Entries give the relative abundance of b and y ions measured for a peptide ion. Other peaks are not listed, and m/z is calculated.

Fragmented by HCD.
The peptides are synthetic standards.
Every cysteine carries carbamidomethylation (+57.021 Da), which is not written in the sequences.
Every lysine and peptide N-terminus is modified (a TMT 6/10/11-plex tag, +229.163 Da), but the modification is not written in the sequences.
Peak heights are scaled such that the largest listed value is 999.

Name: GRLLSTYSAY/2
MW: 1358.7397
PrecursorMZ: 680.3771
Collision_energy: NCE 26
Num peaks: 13
182.0812 190 y1
253.1183 130 y2
340.1503 40 y3
378.7501 40 b5++
429.2740 40 b6++
510.8056 150 b7++
554.3217 579 b8++
556.3768 30 b3
589.8402 999 b9++
857.5406 40 b6
1020.6039 140 b7
1107.6360 150 b8
1178.6731 130 b9

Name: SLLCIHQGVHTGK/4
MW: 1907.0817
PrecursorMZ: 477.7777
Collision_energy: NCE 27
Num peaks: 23
267.6761 50 y3++
336.2055 20 y4++
364.8752 30 y8+++
376.2757 40 y1
402.5699 10 y9+++
414.2505 20 y6++
430.2863 30 b2
433.2972 110 y2
458.9220 80 b10+++
477.2756 170 b6++
478.2798 999 y7++
492.6045 40 b11+++
534.3448 90 y3
541.3049 20 b7++
543.3704 50 b3
546.8092 80 y8++
569.8157 40 b8++
603.3513 30 y9++
619.3499 100 b9++
683.3666 10 y10++
687.8793 40 b10++
703.4010 40 b4
816.4851 30 b5

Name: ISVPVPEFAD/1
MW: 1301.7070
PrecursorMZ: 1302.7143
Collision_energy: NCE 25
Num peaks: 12
343.2543 80 b1
430.2863 110 b2
529.3547 879 b3
578.2457 360 y5
626.4075 60 b4
725.4759 999 b5
774.3668 390 y7
873.4352 50 y8
951.5712 130 b7
960.4673 50 y9
1098.6396 140 b8
1169.6768 180 b9

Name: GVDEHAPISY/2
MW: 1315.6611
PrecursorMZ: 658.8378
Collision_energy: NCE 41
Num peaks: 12
182.0812 40 y1
269.1132 60 y2
287.1917 40 b1
384.1979 360 b5++
386.2601 60 b2
419.7165 70 b6++
468.2429 10 b7++
479.2500 20 y4
501.2870 679 b3
630.3297 999 b4
767.3885 200 b5
838.4257 50 b6

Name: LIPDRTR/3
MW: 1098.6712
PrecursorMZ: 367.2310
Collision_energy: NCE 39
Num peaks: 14
175.1190 280 y1
216.6375 539 y3++
274.1510 20 y4++
276.1666 210 y2
322.6774 320 y5++
343.2543 999 b1
379.2194 180 y6++
412.7632 30 b5++
432.2677 70 y3
456.3383 330 b2
547.2947 10 y4
644.3475 90 y5
668.4180 50 b4
757.4315 10 y6

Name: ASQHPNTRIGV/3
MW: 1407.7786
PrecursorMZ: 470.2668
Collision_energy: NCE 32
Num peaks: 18
118.0863 20 y1
175.1077 30 y2
288.1918 10 y3
301.2073 40 b1
327.1821 180 b4++
378.7218 549 y7++
388.2393 120 b2
432.7299 30 b6++
444.2929 20 y4
447.2512 50 y8++
516.2979 999 b3
545.3406 120 y5
554.7965 10 y10++
561.3043 20 b8++
653.3568 360 b4
659.3835 320 y6
756.4363 869 y7
893.4952 20 y8

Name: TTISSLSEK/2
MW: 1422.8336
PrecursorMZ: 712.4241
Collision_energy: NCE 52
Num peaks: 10
331.2179 999 b1
376.2757 420 y1
432.2656 889 b2
505.3183 110 y2
545.3496 220 b3
592.3503 120 y3
632.3817 260 b4
705.4344 40 y4
719.4137 100 b5
879.4985 30 y6

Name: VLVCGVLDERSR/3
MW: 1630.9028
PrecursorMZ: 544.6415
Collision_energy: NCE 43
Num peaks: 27
175.1190 210 y1
209.6297 210 y3++
262.1510 200 y2
274.1510 999 y4++
329.2386 519 b1
331.6645 50 y5++
388.2065 50 y6++
418.2521 50 y3
437.7407 20 y7++
442.3227 879 b2
466.2514 40 y8++
541.3911 400 b3
546.2667 60 y9++
547.2947 160 y4
595.8010 70 y10++
652.3430 90 y11++
662.3217 40 y5
685.8868 10 b10++
701.4218 130 b4
729.4028 20 b11++
758.4432 270 b5
775.4057 60 y6
857.5116 70 b6
931.4955 20 y8
970.5957 10 b7
1085.6227 40 b8
1091.5262 20 y9

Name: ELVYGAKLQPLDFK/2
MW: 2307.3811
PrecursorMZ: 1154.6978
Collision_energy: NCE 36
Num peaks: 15
359.2128 460 b1
376.2757 729 y1
472.2969 569 b2
523.3442 999 y2
571.3653 659 b3
638.3711 120 y3
730.9475 240 b9++
734.4286 250 b4
791.4501 160 b5
848.5079 769 y5
862.4872 180 b6
893.5294 140 b12++
1219.7451 300 b7
1332.8291 160 b8
1460.8877 200 b9

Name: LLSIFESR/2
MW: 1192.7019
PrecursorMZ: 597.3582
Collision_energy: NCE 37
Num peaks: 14
175.1190 350 y1
262.1510 999 y2
343.2543 380 b1
391.1936 30 y3
456.3383 210 b2
538.2620 50 y4
543.3704 350 b3
651.3461 40 y5
656.4544 350 b4
738.3781 140 y6
803.5228 200 b5
851.4622 210 y7
932.5654 210 b6
1019.5975 60 b7

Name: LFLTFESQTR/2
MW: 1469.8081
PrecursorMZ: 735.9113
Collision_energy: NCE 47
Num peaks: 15
175.1190 679 y1
276.1666 140 y2
343.2543 999 b1
404.2252 80 y3
490.3227 739 b2
491.2572 460 y4
603.4067 430 b3
620.2998 70 y5
704.4544 350 b4
767.3682 50 y6
851.5228 50 b5
868.4159 70 y7
980.5654 50 b6
981.5000 50 y8
1128.5684 60 y9

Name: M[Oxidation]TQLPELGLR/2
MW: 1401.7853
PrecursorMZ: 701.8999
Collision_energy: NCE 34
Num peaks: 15
175.1190 779 y1
288.2030 80 y2
345.2245 80 y3
377.2056 300 b1
458.3085 999 y4
606.3119 140 b3
684.4039 480 y6
719.3959 490 b4
797.4880 180 y7
925.5466 719 y8
945.4913 300 b6
1026.5942 450 y9
1058.5753 170 b7
1115.5968 90 b8
1228.6809 100 b9

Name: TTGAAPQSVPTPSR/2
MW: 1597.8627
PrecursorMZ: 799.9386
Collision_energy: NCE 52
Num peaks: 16
175.1190 659 y1
262.1510 57 y2
331.2179 522 b1
359.2037 329 y3
432.2656 272 b2
460.2514 34 y4
489.2870 670 b3
557.3042 159 y5
560.3242 999 b4
631.3613 670 b5
656.3726 23 y6
728.4140 23 b6
743.4046 23 y7
856.4726 45 b7
943.5046 11 b8
968.5160 23 y9